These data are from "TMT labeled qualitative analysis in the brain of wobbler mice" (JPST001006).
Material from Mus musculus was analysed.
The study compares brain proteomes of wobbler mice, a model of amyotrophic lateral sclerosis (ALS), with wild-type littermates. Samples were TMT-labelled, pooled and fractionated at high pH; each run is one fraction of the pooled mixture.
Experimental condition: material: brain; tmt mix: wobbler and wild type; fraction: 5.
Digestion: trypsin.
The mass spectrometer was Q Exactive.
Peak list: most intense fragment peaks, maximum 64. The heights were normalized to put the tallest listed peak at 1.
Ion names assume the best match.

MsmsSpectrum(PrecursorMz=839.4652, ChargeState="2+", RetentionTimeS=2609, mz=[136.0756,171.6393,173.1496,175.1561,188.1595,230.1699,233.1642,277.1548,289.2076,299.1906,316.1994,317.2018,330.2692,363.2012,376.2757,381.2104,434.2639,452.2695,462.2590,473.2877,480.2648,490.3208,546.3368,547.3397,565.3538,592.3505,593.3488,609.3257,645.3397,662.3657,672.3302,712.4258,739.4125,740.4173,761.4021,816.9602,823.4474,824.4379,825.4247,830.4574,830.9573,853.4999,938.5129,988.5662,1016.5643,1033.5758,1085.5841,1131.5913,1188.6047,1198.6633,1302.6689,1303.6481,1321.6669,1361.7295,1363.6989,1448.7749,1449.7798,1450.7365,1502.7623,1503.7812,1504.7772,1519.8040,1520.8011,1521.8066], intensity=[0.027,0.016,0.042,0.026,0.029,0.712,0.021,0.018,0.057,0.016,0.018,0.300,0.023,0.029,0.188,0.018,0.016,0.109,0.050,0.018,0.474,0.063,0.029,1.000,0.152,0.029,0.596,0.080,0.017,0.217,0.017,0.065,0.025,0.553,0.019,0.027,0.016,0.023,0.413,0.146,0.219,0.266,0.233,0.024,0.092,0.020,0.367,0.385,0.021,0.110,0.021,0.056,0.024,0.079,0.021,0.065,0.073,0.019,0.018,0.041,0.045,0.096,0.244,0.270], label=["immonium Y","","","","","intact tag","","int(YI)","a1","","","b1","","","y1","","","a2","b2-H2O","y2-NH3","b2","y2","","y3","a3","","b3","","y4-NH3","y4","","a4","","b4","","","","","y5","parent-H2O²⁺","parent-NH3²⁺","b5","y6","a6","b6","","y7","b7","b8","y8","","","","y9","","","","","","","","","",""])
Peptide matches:
1. [TMT6plex]-SYIFIYDGNK[TMT6plex] [almost certain, 99%]
Modifications: a TMT 6/10/11-plex tag on the N-terminus and a TMT 6/10/11-plex tag on K10
Molecular formula: C74[13C]8H122N14[15N]2O21
Bond coverage: 9 of 9
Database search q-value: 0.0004
Taxon: Mus musculus
Neutral mass: 1676.916 Da
Residues whose order the peaks leave open: none